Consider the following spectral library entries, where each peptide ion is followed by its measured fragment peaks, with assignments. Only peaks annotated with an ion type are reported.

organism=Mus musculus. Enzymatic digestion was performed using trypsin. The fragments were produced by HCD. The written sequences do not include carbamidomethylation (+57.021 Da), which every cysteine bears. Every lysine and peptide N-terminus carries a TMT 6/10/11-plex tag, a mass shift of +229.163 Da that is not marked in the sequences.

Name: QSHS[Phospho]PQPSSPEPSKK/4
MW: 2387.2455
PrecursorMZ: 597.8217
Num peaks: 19
101.072 7 Q immonium
102.056 7 E immonium
110.072 100 H immonium
167.082 6 PS-H2O internal
185.093 11 PS internal
226.119 12 PQ internal
230.171 29 whole tag
326.175 19 b4-H3PO4++
374.702 16 b5-H3PO4++
438.731 13 b6-H3PO4++
445.261 15 b2
459.314 57 y4++
572.361 42 y6++
582.320 7 b3
615.875 12 y7++
651.342 23 b4-H3PO4
659.395 15 y8++
707.921 36 y9++
763.436 6 y10-NH3++
Reliability: 99%

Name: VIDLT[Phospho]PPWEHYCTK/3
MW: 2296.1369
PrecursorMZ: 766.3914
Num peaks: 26
102.056 8 E immonium
110.072 76 H immonium
136.076 14 Y immonium
159.092 10 W immonium
230.171 74 whole tag
249.099 8 EH-H2O internal
267.109 11 EH internal
273.135 9 HY-CO internal
301.130 11 HY internal
301.245 19 a1
329.239 38 b1
376.276 27 y1
442.324 18 b2
469.243 23 y5++
477.325 27 y2
510.236 14 PPWE internal
557.351 74 b3
637.355 67 y3
670.435 20 b4
675.331 14 y8++
675.833 19 y8++ isotope
723.857 35 y9++
753.472 100 b5-H3PO4
800.418 64 y4
937.479 25 y5
1066.523 10 y6
Reliability: 99%